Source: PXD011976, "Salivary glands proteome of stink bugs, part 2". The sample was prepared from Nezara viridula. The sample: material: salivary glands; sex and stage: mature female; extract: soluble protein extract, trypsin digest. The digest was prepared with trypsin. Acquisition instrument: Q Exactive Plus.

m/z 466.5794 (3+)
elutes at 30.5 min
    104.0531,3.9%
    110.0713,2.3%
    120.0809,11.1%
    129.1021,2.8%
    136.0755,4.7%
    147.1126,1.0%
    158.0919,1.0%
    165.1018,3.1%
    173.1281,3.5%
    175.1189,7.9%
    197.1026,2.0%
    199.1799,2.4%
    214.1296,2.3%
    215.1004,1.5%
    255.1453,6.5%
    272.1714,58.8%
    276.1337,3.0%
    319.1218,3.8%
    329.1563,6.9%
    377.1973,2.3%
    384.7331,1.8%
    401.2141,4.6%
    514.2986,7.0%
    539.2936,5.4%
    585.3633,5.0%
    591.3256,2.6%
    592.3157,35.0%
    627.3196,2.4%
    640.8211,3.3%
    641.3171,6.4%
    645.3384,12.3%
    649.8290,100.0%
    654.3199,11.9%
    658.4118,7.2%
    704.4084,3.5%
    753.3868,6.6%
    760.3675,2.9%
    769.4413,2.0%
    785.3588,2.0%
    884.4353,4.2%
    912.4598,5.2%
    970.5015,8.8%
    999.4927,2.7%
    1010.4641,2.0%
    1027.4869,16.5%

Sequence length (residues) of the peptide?
12 residues.

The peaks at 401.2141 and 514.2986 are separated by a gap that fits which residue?
The gap comes to 113.0845. The residue that fits is leucine or isoleucine (L/I), residue mass 113.0841.

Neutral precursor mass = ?
A neutral mass of 1396.716 Da follows from (m/z − 1.00728) × 3.

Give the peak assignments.
104.0531: imm(M); 158.0919: y1-NH3; 175.1189: y1; 214.1296: int GR; 215.1004: b2; 255.1453: y2-NH3; 272.1714: y2; 329.1563: int N(+0.98)GR; 377.1973: b7^2; 401.2141: y3; 514.2986: y4; 592.3157: y10^2; 640.8211: y11-H2O^2; 641.3171: y11-NH3^2; 645.3384: y5; 649.8290: y11^2; 753.3868: b7; 760.3675: y6; 884.4353: b8; 970.5015: y8

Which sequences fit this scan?
* VN(+0.98)GRPLDMIEPR (prob. 99%)